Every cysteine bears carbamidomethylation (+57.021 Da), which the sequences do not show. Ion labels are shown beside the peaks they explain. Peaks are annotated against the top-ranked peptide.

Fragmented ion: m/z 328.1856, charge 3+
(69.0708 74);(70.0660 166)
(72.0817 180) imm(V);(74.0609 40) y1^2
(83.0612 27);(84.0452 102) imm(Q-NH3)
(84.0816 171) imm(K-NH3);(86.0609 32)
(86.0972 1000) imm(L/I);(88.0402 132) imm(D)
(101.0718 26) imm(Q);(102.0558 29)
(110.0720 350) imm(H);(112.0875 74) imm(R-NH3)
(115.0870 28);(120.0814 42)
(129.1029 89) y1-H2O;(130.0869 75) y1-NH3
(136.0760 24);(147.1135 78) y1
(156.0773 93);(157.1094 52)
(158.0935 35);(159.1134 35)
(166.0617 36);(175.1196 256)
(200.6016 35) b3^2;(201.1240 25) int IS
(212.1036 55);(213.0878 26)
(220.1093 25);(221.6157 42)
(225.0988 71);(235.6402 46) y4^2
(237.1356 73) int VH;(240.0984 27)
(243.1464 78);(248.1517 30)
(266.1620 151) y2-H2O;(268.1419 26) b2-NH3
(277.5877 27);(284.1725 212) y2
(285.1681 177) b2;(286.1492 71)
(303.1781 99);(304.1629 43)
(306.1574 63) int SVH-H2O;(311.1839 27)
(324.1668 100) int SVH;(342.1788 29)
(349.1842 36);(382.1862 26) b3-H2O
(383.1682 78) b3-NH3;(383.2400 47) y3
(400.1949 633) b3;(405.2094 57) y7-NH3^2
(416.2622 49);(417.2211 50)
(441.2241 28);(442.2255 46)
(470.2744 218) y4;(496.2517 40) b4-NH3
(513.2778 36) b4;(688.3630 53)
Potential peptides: {"RQDISVHK": "almost certain"}
Modifications: none
Chemical formula: C41H71N15O13
Monoisotopic mass: 981.5356 Da
Share of listed intensity explained: 70%
Bonds covered: 6 of 7
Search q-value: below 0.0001
Source protein: U3 small nucleolar ribonucleoprotein protein MPP10 (MPHOSPH10, O00566)
Protein positions: 671-678
Taxon: Homo sapiens
Order not shown by the fragments: R1-Q2

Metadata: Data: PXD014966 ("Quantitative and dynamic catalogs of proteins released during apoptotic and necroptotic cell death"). The sample was prepared from Homo sapiens. The sample: time: 7 h; method: label-free. For digestion, trypsin was used. Fragmentation by HCD.